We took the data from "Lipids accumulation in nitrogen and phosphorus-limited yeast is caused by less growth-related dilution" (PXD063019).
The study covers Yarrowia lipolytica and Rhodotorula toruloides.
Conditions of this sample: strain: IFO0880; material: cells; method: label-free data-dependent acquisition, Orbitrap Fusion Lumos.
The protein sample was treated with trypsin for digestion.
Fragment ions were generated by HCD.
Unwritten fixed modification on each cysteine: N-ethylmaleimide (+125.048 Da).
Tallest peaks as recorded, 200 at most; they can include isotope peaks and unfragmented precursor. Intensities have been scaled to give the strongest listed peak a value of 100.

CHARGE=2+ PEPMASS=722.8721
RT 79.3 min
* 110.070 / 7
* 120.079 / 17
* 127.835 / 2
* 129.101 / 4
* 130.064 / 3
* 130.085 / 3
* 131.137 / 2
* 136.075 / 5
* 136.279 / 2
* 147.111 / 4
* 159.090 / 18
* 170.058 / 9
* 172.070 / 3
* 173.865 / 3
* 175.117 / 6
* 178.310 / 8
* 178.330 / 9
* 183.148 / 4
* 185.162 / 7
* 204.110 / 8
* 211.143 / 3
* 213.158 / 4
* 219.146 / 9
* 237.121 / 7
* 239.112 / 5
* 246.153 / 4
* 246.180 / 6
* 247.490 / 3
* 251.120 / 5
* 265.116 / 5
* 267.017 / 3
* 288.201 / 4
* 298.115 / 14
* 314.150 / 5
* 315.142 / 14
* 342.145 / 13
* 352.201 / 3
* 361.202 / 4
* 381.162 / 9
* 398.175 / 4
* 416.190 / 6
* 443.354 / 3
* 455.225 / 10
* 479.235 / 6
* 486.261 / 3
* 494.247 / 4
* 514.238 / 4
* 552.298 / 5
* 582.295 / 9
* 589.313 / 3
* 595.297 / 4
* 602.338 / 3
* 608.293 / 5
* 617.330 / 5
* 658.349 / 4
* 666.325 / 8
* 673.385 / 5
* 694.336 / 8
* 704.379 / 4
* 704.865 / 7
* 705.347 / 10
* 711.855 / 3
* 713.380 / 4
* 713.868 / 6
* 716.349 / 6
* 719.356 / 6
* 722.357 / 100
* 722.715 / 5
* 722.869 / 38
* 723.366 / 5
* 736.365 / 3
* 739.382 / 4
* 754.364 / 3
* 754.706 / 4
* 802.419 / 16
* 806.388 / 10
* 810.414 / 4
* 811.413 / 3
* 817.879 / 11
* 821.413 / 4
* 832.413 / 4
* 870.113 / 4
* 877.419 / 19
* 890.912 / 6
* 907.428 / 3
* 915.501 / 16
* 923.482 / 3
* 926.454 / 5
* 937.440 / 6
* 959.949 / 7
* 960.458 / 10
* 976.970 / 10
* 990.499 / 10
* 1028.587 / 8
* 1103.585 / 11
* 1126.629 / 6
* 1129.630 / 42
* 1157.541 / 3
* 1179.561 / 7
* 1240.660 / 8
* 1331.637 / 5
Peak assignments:
y1: 175.117
y4: 582.295
y5: 719.356
y6: 806.388
y7: 877.419
y8: 990.499
y9: 1103.585
y9^2: 552.298
y10: 1331.637
y10^2: 666.325
b2: 342.145
b3: 455.225
a2: 314.150
p-H2O^2: 713.868
p^2: 722.869
int(HPY): 398.175
H immonium: 110.070
F immonium: 120.079
Y immonium: 136.075
p^2 iso1: 723.366
Candidates, best first:
1) ICLLASHPYFR [0.99]
Theoretical neutral mass: 1443.7333 Da
Explained intensity: 25%
Backbone bonds with an ion: 8 of 10
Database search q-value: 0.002
Neutral mass: 1443.730 Da
Specificity: one end was not made by the enzyme
Order taken from the database: P8-F10